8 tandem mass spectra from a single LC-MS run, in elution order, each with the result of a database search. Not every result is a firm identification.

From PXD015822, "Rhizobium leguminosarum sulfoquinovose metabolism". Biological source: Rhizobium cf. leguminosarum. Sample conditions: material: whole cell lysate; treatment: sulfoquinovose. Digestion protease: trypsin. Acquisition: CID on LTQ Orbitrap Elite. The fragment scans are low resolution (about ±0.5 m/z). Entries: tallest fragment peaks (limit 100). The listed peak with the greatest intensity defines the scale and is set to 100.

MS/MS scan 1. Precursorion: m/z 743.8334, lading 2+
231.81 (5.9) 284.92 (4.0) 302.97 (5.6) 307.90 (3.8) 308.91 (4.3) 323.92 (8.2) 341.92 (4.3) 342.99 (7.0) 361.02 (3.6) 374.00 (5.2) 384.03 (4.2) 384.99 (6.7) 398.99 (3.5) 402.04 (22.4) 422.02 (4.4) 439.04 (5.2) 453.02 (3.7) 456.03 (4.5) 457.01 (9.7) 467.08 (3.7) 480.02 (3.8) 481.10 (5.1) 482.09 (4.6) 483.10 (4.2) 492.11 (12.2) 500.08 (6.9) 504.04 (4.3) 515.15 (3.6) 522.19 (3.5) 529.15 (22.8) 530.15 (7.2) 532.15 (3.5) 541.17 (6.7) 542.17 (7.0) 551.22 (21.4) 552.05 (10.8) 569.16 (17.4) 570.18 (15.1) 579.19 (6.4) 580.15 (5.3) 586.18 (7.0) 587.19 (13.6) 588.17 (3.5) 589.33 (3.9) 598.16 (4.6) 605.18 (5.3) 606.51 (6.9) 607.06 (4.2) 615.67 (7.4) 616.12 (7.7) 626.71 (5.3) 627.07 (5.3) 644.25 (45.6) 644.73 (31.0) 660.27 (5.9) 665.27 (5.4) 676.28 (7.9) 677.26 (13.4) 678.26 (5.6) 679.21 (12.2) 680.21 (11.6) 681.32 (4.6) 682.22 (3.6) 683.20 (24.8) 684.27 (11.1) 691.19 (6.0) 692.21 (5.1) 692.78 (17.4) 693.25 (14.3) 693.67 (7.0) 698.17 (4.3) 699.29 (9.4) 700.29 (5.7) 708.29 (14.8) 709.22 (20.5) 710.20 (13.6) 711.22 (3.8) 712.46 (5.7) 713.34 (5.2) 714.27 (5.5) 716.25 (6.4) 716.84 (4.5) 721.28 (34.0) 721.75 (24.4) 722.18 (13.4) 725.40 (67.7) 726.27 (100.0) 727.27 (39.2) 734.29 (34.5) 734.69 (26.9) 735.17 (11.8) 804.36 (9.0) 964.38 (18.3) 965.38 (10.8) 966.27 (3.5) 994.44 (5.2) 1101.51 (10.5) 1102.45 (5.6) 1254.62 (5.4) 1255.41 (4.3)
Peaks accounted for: {"y4": 492.11, "b5": 522.19, "y9^2": 551.22, "y5-H2O": 587.19, "y5-H2O isotope": 588.17, "y5": 605.18, "y11^2": 644.25, "y6": 676.28, "y12^2": 692.78, "parent-H2O^2": 734.29, "y7": 804.36, "y8": 964.38, "y8 isotope": 965.38, "b9": 994.44, "y9": 1101.51, "y9 isotope": 1102.45, "b11": 1254.62}
Candidate peptides:
  TPGEHC[Carbamidomethyl]QAIMEGR at M+1 - almost certain, 99%
PTMs: carbamidomethylation on C6 | Formula: C59H96N20O21S2 | Order not fixed by the main ion series: G3-E4, M10-E11, G12-R13

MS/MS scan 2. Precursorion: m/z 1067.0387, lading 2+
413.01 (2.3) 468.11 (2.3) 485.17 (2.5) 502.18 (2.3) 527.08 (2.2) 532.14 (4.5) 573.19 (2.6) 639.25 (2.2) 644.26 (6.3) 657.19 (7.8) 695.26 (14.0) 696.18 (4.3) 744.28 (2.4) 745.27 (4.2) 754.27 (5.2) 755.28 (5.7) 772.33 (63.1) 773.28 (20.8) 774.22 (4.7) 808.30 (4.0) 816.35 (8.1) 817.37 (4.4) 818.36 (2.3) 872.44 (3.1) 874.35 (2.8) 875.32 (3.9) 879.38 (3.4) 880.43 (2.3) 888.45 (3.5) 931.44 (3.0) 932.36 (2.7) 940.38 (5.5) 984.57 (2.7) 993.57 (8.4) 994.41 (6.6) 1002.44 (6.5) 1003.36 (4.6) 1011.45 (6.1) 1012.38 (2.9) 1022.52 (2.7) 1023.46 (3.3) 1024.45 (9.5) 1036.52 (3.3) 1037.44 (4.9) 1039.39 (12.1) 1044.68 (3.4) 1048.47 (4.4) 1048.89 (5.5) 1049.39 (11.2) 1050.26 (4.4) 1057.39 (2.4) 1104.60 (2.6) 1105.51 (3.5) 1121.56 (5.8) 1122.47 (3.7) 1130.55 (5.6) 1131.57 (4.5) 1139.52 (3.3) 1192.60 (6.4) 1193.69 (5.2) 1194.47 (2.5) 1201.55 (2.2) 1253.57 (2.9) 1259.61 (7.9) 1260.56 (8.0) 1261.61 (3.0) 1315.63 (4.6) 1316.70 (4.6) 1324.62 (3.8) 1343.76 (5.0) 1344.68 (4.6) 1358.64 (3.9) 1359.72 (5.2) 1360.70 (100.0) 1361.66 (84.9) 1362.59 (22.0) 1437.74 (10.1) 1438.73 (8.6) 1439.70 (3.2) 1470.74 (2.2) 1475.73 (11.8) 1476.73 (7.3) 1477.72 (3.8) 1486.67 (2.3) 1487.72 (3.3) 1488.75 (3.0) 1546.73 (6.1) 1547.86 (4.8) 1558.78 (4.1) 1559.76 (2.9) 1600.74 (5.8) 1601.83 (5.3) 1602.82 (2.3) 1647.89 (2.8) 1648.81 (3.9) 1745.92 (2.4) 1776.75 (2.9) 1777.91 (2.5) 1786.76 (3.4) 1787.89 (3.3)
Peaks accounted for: {"b6-H2O": 639.25, "y6": 695.26, "y6 isotope": 696.18, "b7-NH3": 755.28, "b7": 772.33, "b7 isotope": 773.28, "y8": 879.38, "y8 isotope": 880.43, "b9": 940.38, "b10": 1011.45, "b10 isotope": 1012.38, "y10-NH3": 1104.60, "b11": 1139.52, "y11": 1192.60, "y11 isotope": 1193.69, "b12": 1253.57, "b13": 1324.62, "y13-NH3": 1343.76, "y13-NH3 isotope": 1344.68, "y13": 1360.70, "y13 isotope": 1361.66, "b14": 1437.74, "b14 isotope": 1438.73, "y14": 1475.73, "y14 isotope": 1476.73, "y15": 1546.73, "y15 isotope": 1547.86, "b15": 1600.74, "b15 isotope": 1601.83, "y16": 1647.89, "y17": 1776.75, "y17 isotope": 1777.91, "b17": 1786.76, "b17 isotope": 1787.89}
Candidate peptides:
  KVQETADPAAQNAIYGEAQK at M+1 - almost certain, 99%
PTMs: none | Formula: C91H146N26O33 | Order not fixed by the main ion series: K1-Q3, P8-A9, G16-E17, A18-K20

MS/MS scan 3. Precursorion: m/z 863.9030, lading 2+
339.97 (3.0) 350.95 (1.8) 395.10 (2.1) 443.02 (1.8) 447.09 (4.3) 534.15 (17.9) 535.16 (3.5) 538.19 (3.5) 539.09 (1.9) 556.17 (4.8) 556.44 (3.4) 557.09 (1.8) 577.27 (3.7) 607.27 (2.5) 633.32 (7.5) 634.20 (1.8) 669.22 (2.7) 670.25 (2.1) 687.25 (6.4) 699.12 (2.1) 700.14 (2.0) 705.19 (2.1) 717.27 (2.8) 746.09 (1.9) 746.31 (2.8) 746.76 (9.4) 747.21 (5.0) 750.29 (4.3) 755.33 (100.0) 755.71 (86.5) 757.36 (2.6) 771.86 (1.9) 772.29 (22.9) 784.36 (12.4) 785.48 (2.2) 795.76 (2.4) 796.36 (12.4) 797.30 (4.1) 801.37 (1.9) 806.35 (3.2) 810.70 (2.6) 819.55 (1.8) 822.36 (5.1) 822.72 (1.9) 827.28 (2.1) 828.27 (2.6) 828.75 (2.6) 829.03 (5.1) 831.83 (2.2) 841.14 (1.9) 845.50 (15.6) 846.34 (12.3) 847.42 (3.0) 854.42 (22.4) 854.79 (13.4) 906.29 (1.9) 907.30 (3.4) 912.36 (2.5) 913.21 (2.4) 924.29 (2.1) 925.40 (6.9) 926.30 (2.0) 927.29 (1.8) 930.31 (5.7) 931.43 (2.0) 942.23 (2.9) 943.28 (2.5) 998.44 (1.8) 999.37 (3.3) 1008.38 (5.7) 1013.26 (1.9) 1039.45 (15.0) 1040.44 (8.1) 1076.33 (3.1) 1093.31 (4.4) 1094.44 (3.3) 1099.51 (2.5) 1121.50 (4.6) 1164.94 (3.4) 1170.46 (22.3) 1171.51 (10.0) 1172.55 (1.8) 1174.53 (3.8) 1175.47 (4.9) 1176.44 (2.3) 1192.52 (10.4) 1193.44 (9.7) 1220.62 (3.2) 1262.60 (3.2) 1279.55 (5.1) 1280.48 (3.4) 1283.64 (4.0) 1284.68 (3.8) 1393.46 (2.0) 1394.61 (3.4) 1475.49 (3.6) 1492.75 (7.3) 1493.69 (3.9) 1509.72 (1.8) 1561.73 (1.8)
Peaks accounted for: {"y4": 447.09, "y5": 534.15, "y5 isotope": 535.16, "b5-H2O": 538.19, "b5": 556.17, "y6": 633.32, "y6 isotope": 634.20, "b6-H2O": 669.22, "b6": 687.25, "y13^2": 755.33, "b7-NH3": 784.36, "b7-NH3 isotope": 785.48, "y7": 796.36, "y7 isotope": 797.30, "parent-H2O^2": 854.42, "y8-H2O": 907.30, "b8-H2O": 912.36, "y8": 925.40, "y8 isotope": 926.30, "b8": 930.31, "b8 isotope": 931.43, "y9": 1039.45, "y9 isotope": 1040.44, "b9-NH3": 1076.33, "b9": 1093.31, "b9 isotope": 1094.44, "y10": 1170.46, "y10 isotope": 1171.51, "b10-H2O": 1174.53, "b10-NH3": 1175.47, "b10-NH3 isotope": 1176.44, "b10": 1192.52, "b10 isotope": 1193.44, "b11": 1279.55, "b11 isotope": 1280.48, "y11": 1283.64, "y11 isotope": 1284.68, "b12": 1393.46, "y12-H2O": 1394.61, "b13-NH3": 1475.49}
Candidate peptides:
  DTPEIMNEYVSNVSK at M+1 - almost certain, 99%
PTMs: none | Formula: C73H116N18O28S | Order not fixed by the main ion series: D1-T2, P3-E4, V13-K15

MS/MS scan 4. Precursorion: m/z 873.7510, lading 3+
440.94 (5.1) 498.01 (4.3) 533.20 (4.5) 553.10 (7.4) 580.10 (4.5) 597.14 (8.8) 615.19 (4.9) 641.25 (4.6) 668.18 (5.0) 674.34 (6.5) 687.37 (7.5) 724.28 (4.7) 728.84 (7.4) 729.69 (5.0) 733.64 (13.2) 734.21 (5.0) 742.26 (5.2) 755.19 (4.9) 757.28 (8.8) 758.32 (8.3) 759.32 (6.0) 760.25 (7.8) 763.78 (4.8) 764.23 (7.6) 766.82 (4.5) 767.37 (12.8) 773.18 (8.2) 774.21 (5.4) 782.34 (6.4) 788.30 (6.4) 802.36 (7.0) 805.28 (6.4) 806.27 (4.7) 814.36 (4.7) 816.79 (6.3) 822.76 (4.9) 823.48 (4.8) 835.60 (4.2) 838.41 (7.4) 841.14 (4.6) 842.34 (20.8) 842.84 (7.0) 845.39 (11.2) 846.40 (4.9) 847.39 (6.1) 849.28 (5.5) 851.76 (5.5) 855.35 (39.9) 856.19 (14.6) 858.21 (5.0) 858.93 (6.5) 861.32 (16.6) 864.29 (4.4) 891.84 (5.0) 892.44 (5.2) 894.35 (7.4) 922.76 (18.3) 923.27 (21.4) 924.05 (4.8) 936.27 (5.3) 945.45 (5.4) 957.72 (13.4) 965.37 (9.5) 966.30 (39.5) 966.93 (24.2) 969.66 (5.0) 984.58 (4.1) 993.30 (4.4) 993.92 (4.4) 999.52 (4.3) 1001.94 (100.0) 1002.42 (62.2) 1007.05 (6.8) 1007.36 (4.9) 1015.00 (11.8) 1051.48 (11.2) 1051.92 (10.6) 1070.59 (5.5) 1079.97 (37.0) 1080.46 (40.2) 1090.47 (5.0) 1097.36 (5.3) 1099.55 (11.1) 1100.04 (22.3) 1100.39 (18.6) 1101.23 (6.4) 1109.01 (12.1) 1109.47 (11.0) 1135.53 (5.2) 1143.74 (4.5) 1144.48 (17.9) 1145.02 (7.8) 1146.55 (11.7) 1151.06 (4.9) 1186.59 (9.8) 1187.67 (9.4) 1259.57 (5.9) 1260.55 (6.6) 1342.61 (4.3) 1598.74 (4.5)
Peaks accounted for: {"y5": 533.20, "b7-H2O": 687.37, "y14^2": 728.84, "y16^2": 842.34, "y18^2": 957.72, "b19^2": 993.92, "y19^2": 1007.05, "y20^2": 1080.46, "y21-H2O^2": 1100.04, "y21^2": 1109.01, "b11-H2O or y22^2": 1144.48, "b12": 1259.57}
Candidate peptides:
  NSEAGM[Oxidation]VMVNLPTAGVDFHVPFGGR at M+1 - about even, 55%
  N[Deamidated]SEAGMVM[Oxidation]VNLPTAGVDFHVPFGGR - less likely, 25%
  NSEAGMVM[Oxidation]VNLPTAGVDFHVPFGGR at M+1 - less likely, 20%

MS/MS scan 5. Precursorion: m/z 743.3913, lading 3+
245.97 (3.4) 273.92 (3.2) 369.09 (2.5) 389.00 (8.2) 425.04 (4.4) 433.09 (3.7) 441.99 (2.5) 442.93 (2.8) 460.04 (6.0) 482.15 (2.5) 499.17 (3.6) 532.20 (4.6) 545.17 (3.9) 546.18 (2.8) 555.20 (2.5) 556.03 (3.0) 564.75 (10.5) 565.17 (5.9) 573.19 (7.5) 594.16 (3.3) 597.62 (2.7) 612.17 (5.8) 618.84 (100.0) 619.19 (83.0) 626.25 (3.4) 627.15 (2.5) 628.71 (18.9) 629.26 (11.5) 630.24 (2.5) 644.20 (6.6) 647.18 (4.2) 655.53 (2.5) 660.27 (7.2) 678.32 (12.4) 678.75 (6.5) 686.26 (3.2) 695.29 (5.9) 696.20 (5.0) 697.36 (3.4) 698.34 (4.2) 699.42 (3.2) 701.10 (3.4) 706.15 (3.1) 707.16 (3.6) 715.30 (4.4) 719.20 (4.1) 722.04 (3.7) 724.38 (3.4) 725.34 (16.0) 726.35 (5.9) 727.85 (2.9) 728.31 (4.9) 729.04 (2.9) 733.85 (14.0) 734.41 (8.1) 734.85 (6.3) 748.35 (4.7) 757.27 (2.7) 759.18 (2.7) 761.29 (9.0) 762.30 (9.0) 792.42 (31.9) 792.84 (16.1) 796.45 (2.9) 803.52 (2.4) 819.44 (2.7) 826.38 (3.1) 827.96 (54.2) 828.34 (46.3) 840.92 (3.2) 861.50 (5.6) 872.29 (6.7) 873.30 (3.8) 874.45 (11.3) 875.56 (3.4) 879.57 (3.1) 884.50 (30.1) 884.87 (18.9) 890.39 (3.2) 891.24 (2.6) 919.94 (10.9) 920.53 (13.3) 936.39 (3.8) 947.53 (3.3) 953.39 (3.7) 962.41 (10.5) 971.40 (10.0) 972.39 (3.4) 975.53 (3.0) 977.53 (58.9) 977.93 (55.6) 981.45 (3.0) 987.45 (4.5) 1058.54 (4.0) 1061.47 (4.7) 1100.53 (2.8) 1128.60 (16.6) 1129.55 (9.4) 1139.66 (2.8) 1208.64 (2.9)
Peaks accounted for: {"b3": 389.00, "b4": 460.04, "y4": 532.20, "y10^2": 564.75, "b5": 573.19, "y11^2": 628.71, "b6": 644.20, "y12^2": 678.32, "y6": 748.35, "y14^2": 792.42, "y15^2": 827.96, "y7": 861.50, "b8": 872.29, "b8 isotope": 873.30, "y16^2": 884.50, "y17^2": 919.94, "b9": 971.40, "b9 isotope": 972.39, "y18^2": 977.53, "y10": 1128.60, "y10 isotope": 1129.55}
Candidate peptides:
  C[Carbamidomethyl]LDALADIVKPGLLTDEIDR at M+1 - almost certain, 99%
PTMs: carbamidomethylation on C1 | Formula: C96H163N25O33S | Order not fixed by the main ion series: C1-L2, D7-I8, P11-L13, T15-D16, E17-R20

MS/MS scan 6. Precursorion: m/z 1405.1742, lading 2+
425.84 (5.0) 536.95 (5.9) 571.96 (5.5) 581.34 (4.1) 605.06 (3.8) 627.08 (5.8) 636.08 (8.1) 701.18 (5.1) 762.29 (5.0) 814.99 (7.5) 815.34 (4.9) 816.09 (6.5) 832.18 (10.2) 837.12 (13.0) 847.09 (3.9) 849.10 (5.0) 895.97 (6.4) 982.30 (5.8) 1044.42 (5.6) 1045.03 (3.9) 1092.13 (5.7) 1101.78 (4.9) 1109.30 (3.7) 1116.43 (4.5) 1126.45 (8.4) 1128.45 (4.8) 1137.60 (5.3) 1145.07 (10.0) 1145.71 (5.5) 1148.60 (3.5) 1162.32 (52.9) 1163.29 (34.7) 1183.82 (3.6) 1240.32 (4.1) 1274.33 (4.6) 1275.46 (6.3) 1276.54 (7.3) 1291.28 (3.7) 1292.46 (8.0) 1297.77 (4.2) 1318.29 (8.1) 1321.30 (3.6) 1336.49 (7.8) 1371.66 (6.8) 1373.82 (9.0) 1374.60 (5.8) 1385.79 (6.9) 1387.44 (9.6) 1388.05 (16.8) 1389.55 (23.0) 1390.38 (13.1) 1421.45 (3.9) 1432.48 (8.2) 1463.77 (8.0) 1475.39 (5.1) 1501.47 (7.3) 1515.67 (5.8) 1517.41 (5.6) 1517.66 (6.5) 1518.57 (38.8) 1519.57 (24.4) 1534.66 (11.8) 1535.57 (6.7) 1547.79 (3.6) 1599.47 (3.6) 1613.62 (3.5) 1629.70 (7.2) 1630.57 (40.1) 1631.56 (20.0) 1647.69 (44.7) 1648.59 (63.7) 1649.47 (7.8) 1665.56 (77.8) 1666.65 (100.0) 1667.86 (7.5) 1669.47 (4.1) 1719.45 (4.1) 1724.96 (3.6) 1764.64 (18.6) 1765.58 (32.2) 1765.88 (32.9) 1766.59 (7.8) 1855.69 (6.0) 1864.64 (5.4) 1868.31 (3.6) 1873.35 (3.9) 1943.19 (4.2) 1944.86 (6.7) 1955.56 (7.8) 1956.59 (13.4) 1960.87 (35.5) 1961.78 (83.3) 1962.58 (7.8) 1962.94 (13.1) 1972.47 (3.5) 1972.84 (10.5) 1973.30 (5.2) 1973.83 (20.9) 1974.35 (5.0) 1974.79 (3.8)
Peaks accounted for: {"b7-NH3": 832.18, "y8": 837.12, "b7": 849.10, "a10": 1116.43, "b10-H2O": 1126.45, "y11": 1162.32, "y11 isotope": 1163.29, "y12": 1275.46, "y13": 1389.55, "y13 isotope": 1390.38, "b13-NH3": 1517.66, "y14": 1518.57, "y14 isotope": 1519.57, "b13": 1534.66, "b13 isotope": 1535.57, "b14-H2O": 1629.70, "b14": 1647.69, "y15-NH3": 1648.59, "y15-NH3 isotope": 1649.47, "y15": 1665.56, "y15 isotope": 1666.65, "y16": 1764.64, "b16-H2O": 1855.69, "a17": 1944.86, "y18": 1960.87, "b17": 1972.84}
Candidate peptides:
  TNN[Deamidated]LQYNPVVFENLPEVNAAYDAGR - about even, 45%
  TN[Deamidated]NLQYNPVVFENLPEVNAAYDAGR - less likely, 20%
  TNNLQ[Deamidated]YNPVVFENLPEVNAAYDAGR - less likely, 15%
  TNNLQYN[Deamidated]PVVFENLPEVNAAYDAGR - less likely, 10%

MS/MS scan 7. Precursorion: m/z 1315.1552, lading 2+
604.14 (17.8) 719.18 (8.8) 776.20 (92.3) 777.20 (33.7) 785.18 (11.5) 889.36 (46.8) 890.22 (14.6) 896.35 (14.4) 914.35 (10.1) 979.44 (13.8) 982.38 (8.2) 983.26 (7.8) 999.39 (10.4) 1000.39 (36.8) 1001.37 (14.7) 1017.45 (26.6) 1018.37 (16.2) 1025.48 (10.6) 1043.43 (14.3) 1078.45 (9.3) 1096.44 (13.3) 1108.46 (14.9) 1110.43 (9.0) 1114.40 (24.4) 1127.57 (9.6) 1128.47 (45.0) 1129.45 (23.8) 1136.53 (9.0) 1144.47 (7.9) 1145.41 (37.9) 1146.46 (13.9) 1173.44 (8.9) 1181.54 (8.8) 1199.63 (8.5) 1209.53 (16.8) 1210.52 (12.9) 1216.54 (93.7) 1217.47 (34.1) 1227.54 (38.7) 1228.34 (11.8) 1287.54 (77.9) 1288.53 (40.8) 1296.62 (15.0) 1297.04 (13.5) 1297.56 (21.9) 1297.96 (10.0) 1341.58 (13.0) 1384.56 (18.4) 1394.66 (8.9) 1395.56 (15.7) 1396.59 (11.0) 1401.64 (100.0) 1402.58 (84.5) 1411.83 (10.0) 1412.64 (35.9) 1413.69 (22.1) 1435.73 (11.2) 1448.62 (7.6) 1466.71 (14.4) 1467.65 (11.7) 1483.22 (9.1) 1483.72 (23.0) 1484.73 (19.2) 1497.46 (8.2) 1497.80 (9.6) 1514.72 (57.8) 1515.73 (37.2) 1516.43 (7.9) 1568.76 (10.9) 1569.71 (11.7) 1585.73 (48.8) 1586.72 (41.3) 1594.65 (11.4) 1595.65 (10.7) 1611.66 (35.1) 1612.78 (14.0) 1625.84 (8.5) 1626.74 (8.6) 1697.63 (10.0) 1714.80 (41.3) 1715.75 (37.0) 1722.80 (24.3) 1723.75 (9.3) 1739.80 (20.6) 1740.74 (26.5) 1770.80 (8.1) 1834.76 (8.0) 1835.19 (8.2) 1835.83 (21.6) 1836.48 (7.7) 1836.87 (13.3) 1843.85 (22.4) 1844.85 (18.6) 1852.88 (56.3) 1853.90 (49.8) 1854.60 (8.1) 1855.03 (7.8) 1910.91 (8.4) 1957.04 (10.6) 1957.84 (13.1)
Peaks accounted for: {"y5": 604.14, "y6": 719.18, "y7": 776.20, "y7 isotope": 777.20, "y8": 889.36, "y8 isotope": 890.22, "b9-H2O": 896.35, "b9": 914.35, "y9-H2O": 999.39, "y9-NH3": 1000.39, "y9-NH3 isotope": 1001.37, "y9": 1017.45, "y9 isotope": 1018.37, "b10-H2O": 1025.48, "b10": 1043.43, "b11-H2O": 1096.44, "y21^2": 1108.46, "b11": 1114.40, "y10-NH3": 1128.47, "y10-NH3 isotope": 1129.45, "y10": 1145.41, "y10 isotope": 1146.46, "b12-H2O": 1209.53, "b12-H2O isotope": 1210.52, "y11": 1216.54, "y11 isotope": 1217.47, "b12": 1227.54, "b12 isotope": 1228.34, "y12": 1287.54, "y12 isotope": 1288.53, "b13": 1341.58, "b14-H2O": 1394.66, "b14-NH3": 1395.56, "b14-NH3 isotope": 1396.59, "y13": 1401.64, "y13 isotope": 1402.58, "b14": 1412.64, "b14 isotope": 1413.69, "b15-NH3": 1466.71, "b15-NH3 isotope": 1467.65, "b15": 1483.72, "b15 isotope": 1484.73, "y14": 1514.72, "y14 isotope": 1515.73, "y15-NH3": 1568.76, "y15-NH3 isotope": 1569.71, "y15": 1585.73, "y15 isotope": 1586.72, "b16-NH3": 1594.65, "b16-NH3 isotope": 1595.65, "b16": 1611.66, "b16 isotope": 1612.78, "y16": 1714.80, "y16 isotope": 1715.75, "b17-NH3": 1722.80, "b17-NH3 isotope": 1723.75, "b17": 1739.80, "b17 isotope": 1740.74, "b18-H2O": 1834.76, "b18-NH3": 1835.83, "y17": 1843.85, "y17 isotope": 1844.85, "b18": 1852.88, "b18 isotope": 1853.90, "y18": 1957.04, "y18 isotope": 1957.84}
Candidate peptides:
  GLLESGDLEEALNAAQQIGDDTLQK at M+1 - more likely than not, 80%
  GLLESGDLEEALN[Deamidated]AAQQIGDDTLQK - less likely, 15%

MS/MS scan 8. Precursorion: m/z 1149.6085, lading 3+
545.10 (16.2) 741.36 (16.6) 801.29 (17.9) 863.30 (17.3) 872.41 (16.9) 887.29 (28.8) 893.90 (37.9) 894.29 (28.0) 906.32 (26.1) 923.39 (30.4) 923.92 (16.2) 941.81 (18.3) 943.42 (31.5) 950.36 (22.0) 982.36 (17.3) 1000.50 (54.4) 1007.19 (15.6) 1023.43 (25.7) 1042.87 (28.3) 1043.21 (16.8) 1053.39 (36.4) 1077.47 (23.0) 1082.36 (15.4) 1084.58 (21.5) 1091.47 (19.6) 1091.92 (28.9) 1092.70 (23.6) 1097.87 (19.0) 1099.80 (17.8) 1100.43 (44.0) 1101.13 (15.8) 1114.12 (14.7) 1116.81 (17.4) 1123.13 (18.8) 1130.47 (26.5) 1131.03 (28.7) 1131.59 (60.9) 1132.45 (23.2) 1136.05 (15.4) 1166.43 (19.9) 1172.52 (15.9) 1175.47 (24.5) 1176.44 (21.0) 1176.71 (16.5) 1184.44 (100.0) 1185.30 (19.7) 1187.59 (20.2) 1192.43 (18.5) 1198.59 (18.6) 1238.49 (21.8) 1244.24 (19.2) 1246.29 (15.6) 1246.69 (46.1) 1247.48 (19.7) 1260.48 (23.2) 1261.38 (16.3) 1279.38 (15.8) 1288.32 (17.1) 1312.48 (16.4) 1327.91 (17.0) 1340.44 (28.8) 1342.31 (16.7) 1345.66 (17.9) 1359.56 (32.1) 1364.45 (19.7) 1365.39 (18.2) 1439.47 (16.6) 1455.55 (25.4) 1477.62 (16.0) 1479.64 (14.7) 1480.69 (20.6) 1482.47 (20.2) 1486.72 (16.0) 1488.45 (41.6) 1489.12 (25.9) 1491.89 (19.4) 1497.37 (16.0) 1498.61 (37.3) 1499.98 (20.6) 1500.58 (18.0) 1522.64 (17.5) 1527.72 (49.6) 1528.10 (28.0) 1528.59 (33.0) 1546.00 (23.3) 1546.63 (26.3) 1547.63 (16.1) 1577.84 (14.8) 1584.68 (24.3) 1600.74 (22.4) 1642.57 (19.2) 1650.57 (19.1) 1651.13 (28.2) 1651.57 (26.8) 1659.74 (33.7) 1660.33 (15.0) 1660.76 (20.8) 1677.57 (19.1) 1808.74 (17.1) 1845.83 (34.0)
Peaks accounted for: no assignments
Candidate peptides: unknown